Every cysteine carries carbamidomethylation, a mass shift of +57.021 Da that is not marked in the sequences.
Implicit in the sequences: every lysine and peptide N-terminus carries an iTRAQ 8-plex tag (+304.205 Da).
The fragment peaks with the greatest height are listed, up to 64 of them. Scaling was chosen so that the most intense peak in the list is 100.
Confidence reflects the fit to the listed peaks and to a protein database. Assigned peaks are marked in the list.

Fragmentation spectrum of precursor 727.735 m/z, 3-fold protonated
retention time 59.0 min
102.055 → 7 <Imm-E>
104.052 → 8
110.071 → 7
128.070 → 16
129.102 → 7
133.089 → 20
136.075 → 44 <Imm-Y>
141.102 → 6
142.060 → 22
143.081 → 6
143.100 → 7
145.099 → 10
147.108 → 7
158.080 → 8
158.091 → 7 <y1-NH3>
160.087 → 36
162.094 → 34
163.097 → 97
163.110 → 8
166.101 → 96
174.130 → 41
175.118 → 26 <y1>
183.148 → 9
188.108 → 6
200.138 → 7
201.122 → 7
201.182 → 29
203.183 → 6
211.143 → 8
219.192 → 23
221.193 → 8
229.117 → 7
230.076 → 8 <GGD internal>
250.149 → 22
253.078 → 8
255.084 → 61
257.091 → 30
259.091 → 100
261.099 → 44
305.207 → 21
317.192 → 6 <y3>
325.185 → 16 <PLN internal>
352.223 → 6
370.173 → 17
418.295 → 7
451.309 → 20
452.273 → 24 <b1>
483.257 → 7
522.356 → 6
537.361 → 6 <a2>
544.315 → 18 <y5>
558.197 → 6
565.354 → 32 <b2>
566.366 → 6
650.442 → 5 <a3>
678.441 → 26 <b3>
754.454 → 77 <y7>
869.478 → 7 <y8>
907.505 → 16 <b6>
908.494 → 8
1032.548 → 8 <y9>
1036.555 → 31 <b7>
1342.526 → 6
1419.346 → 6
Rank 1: FLIGGDEIYDPLNIAAR
Conf.: 99%
Modified residues: only the fixed ones
Elemental formula: C93[13C]7H157N24[15N]O29
Bond coverage: 11 of 16
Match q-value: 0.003
Stretches of unproven order: G4-D6, P11-L12, N13-I14

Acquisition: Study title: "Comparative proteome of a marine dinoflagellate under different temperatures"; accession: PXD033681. The sample under study is from Prorocentrum donghaiense. Experimental condition: material: cells; medium: K medium in filtered seawater (30 psu); itraq mix: 19, 22, 25 and 28 °C, two biological replicates each. Enzyme used for proteolysis: trypsin. Run on Q Exactive, fragmented with HCD.